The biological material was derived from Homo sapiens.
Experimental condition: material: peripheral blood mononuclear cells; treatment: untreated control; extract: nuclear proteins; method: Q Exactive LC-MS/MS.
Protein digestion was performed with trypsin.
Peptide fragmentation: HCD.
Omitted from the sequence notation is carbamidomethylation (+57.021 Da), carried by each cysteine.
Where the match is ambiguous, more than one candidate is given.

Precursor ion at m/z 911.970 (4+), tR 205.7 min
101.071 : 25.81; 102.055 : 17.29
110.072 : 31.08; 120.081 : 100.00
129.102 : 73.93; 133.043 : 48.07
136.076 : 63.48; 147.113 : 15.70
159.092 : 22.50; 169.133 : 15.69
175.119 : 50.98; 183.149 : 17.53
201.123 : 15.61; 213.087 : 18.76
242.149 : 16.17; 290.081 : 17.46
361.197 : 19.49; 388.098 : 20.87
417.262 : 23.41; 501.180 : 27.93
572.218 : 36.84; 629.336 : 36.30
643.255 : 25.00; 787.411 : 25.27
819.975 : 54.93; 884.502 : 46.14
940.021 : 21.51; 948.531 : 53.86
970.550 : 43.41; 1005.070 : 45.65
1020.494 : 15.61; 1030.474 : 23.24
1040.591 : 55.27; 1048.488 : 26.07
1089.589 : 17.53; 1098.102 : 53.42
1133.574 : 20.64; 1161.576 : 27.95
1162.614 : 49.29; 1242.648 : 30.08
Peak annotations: 175.119: y(1) +R | 361.197: y(2) +W | 970.550: y(8) | 819.975: y(14)^2 | 884.502: y(15)^2 +E | 948.531: y(16)^2 +Q | 1005.070: y(17)^2 +L | 1040.591: y(18)^2 +A | 1098.102: y(19)^2 +N[+0.9840] | 1162.614: y(20)^2 +E | 1242.648: y(21)^2 +C | 417.262: b(3) +FLR | 629.336: b(5) +PD | 787.411: b(7) +GT | 1048.488: b(9) +CT | 1161.576: b(10) +L | 940.021: y(16)-17^2 | 1089.589: y(19)-17^2 | 1030.474: b(9)-18 | 1020.494: a(9) | 1133.574: a(10) | 213.087: int(PD) | 242.149: int(LQ) | 290.081: int(CE) | 101.071: immonium Q | 102.055: immonium E | 120.081: immonium F | 133.043: immonium C(cam) | 159.092: immonium W
Proposed peptide: FLRPDGTCTLCEN[+0.9840]ALQEGTLQRLPLALTNWR
Match confidence: tentative, 55%
Lower-ranked matches: FLRPDGTCTLCENALQEGTLQRLPLALTNWR at M+1 (doubtful, 35%)
Protein's organism: Homo sapiens | Observed mass: 3643.851 Da